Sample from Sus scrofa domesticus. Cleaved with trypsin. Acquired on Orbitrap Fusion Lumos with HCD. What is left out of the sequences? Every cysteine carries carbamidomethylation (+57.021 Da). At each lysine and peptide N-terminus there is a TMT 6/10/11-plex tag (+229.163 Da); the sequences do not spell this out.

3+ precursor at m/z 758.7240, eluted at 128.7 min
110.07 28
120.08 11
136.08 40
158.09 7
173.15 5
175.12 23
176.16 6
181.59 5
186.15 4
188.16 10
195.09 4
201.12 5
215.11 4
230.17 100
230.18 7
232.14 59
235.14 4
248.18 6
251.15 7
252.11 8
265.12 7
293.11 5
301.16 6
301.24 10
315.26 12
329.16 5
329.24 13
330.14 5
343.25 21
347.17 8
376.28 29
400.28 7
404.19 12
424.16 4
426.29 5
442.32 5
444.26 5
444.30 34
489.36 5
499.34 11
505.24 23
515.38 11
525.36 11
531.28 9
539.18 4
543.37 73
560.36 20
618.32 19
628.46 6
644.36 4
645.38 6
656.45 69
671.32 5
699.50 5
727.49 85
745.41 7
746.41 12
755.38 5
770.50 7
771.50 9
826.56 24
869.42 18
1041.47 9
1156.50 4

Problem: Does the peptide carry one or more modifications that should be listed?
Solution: Yes, modified as follows: deamidation on N18.

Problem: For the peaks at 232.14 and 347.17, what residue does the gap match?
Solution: Difference 115.03, in line with asparagine (N) with deamidation (residue mass 115.03).

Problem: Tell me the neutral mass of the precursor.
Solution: 2273.150 Da, obtained as 3 × (m/z − 1.00728).

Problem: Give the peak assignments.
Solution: y1 175.12; y2 232.14; y3 347.17; y4 404.19; y5 505.24; y6 618.32; y7 755.38; y9 869.42; y11 1041.47; y12 1156.50; b1 343.25; b2 444.30; b3 543.37; b4 656.45; b5 727.49; b6 826.56; y1-NH3 158.09; y2-NH3 215.11; y3-H2O 329.16; y3-NH3 330.14; b2-H2O 426.29; b3-H2O 525.36; a1 315.26; a3 515.38; a4 628.46; a5 699.50; GH internal 195.09; TV internal 201.12; HL internal 251.15; GGH internal 252.11; YE-CO internal 265.12; YE internal 293.11; imm H 110.07; imm Y 136.08; intact tag 230.17

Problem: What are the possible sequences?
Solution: ITVIAVYEDGDGGHLTGN[Deamidated]GR
Certainty: 99%
Alternatives: none found

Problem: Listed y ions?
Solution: y1, y2, y3, y4, y5, y6, y7, y9, y11 and y12.